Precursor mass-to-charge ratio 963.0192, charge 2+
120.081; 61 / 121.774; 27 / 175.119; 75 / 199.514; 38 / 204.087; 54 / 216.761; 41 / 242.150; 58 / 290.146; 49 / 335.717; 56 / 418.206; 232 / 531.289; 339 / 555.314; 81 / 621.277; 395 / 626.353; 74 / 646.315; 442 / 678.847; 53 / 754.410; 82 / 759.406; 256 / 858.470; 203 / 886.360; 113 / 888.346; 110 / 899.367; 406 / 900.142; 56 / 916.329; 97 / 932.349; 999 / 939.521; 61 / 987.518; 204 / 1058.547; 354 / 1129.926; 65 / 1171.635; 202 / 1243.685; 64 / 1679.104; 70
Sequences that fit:
1. LLQEAQALAEVLDLQDR (confidence 99%)
Modifications: none
Formula: C83H141N23O29
Theoretical neutral mass: 1924.0266 Da
Matched intensity: 48%
Cleavages seen: 11 of 16
Species: Homo sapiens
Stretches of unproven order: L1-A5, Q6-A7
What each peak is: 175.119 -> y1; 290.146 -> y2; 418.206 -> y3; 531.289 -> y4; 646.315 -> y5; 759.406 -> y6; 858.470 -> y7; 987.518 -> y8; 1058.547 -> y9; 1171.635 -> y10; 555.314 -> b5; 754.410 -> b7; 242.150 -> int LQ

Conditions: The sample under study is from Homo sapiens. The data were collected using HCD fragmentation.